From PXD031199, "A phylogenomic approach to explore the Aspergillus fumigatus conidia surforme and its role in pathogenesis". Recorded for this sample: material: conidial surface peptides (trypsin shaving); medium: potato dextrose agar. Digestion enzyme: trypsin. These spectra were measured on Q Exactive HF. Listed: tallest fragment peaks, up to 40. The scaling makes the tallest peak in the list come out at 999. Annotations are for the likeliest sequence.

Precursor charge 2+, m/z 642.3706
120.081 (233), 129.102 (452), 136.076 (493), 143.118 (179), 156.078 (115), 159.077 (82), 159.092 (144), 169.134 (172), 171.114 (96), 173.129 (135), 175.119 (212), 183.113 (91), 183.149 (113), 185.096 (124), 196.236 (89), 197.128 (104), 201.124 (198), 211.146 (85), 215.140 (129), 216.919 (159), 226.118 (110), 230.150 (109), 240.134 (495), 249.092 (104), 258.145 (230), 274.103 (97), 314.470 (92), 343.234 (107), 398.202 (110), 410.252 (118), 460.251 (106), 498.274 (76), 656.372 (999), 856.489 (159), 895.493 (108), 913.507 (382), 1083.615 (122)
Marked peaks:
143.118,int GI-CO
159.077,int GT
169.134,int VP-CO
171.114,int GI
173.129,a2
183.113,b2-H2O
197.128,int VP
201.124,b2
230.150,a3
240.134,b3-H2O
258.145,b3
410.252,int PVGR
460.251,y4
656.372,y6
856.489,y8
895.493,y9-H2O
913.507,y9
1083.615,y11
Peptide matches:
1) ISGIGTVPVGRVE, probability 99%
Elemental formula: C56H98N16O18; Calculated monoisotopic mass: 1282.7245 Da; Precursor mass error: +1.7 ppm; Matched intensity: 56%; Backbone bonds with an ion: 6 of 12; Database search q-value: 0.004; Cleavage: one end was not made by the enzyme; Stretches of unproven order: I1-S2, T6-V7, P8-V9, G10-E13